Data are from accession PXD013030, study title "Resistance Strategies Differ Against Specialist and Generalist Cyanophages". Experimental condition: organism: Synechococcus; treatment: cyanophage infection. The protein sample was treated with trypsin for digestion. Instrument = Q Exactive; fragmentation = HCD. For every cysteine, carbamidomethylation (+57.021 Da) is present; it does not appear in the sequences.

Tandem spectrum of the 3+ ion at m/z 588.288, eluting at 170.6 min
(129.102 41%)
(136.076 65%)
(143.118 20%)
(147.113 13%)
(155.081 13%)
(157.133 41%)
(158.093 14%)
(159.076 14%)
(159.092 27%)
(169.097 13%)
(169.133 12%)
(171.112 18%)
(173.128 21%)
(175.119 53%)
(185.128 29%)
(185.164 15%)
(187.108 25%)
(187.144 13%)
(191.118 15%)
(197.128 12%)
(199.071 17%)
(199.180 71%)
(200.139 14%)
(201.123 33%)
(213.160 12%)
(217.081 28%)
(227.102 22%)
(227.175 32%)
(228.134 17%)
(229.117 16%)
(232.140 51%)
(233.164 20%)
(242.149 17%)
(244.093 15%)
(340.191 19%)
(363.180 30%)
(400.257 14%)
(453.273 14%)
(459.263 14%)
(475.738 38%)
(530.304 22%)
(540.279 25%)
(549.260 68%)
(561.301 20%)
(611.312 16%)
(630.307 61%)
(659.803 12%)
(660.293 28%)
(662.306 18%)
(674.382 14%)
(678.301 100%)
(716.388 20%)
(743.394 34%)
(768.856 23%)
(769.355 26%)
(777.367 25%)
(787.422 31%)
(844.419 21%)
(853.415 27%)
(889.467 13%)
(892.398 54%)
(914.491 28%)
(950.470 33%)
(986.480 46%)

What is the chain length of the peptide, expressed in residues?
15 residues in total.

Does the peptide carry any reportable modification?
Negative.

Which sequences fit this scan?
#1 KSAIDDLQDVEWMGR 99%

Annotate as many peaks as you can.
678.301 y5; 549.260 y4; 630.307 b6; 892.398 y7; 175.119 y1; 232.140 y2; 986.480 b9; 743.394 b7; 363.180 y3; 660.293 y5-H2O; 159.092 Imm-W; 777.367 y6; 400.257 b4; 158.093 y1-NH3

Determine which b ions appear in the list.
b4, b6, b7 and b9.

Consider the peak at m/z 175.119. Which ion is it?
The peak at m/z 175.119 comes from y1, that is, the last residue (R), charge 1+.